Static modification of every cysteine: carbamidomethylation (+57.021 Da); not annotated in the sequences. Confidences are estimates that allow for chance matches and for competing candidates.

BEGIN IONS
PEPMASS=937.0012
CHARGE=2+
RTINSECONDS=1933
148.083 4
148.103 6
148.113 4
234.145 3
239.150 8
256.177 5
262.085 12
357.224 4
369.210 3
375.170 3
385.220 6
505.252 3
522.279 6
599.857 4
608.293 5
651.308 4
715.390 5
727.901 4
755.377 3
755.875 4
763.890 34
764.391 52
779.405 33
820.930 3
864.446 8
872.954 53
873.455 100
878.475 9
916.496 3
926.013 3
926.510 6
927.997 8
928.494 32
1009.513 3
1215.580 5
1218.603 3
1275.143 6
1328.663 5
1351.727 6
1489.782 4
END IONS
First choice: VREHPILGPYVQDLSK, carrying a sodium ion in place of a proton (+21.982 Da) at an undetermined site - 40%
Neutral mass: 1871.988 Da
Fragment assignments: 764.391: b13 2+ 13C, 763.890: b13 2+, 928.494: prec-NH3 2+, 239.150: b2-NH3, 927.997: prec-H2O 2+, 385.220: b3, 1351.727: y12, 522.279: b4, 256.177: b2, 715.390: b6-NH3, 357.224: a3, 755.875: b13-NH3 2+ 13C, 755.377: b13-NH3 2+, 505.252: b4-NH3, 234.145: y2

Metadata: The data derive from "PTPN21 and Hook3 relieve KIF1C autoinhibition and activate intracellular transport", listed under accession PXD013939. Organism: Homo sapiens. Purified KIF1C-GFP (with or without PTPN21-FERM) crosslinked with BS3 or EDC/sulfo-NHS, quenched, reduced, alkylated, trypsin digested, C18 stage-tip desalted; nano LC-MS/MS on Orbitrap Fusion, HCD, top speed mode. Conditions of this sample: material: purified recombinant KIF1C-GFP; treatment: none (KIF1C alone); salt: 500 mM NaCl. The protein sample was treated with trypsin for digestion. Tandem mass spectra were obtained on Orbitrap Fusion.